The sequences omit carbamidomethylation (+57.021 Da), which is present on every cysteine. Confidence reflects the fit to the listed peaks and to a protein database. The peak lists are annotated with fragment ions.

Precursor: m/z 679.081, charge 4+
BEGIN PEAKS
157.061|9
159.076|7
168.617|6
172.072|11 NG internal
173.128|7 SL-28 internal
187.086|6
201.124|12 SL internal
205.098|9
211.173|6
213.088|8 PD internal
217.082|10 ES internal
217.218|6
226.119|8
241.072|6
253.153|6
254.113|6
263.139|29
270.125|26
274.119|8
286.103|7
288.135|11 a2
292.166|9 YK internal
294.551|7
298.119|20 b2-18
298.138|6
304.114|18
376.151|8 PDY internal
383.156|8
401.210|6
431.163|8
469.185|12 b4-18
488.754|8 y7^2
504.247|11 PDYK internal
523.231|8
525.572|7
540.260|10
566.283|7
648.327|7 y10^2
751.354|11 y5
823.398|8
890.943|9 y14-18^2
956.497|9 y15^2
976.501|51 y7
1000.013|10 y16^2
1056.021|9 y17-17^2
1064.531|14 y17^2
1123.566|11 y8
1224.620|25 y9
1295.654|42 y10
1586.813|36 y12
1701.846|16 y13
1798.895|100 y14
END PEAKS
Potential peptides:
1. EWNGVESLPDYKATFPKWRENF (0.99)
Formula: C127H177N31O36
Calculated mass: 2712.2973 Da
Matched intensity: 67%
Backbone bonds with an ion: 11 of 21
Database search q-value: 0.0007
From protein: Cyclin-dependent kinase 1 (cdk-1, P34556)
Position in protein: 245-266
Species: Caenorhabditis elegans
Precursor neutral mass: 2712.295 Da

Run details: The sample was sourced from Caenorhabditis elegans. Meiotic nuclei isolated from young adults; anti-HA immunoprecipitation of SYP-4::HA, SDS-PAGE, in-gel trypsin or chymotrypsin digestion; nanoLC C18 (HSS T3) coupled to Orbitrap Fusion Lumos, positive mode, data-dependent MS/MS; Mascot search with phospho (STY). Recorded for this sample: strain: syp-4::ha(ie29); gfp::cosa-1(meIs8); genotype: HA-tagged SYP-4, GFP-tagged COSA-1; material: meiotic nuclei from germline; time: young adult (48 hours after L1); medium: peptone-enriched nematode growth medium with E. coli OP50; treatment: bait: anti-HA antibody (SYP-4::HA); extract: anti-HA immunoprecipitation, in-gel digestion. Peptides were produced with chymotrypsin as the protease.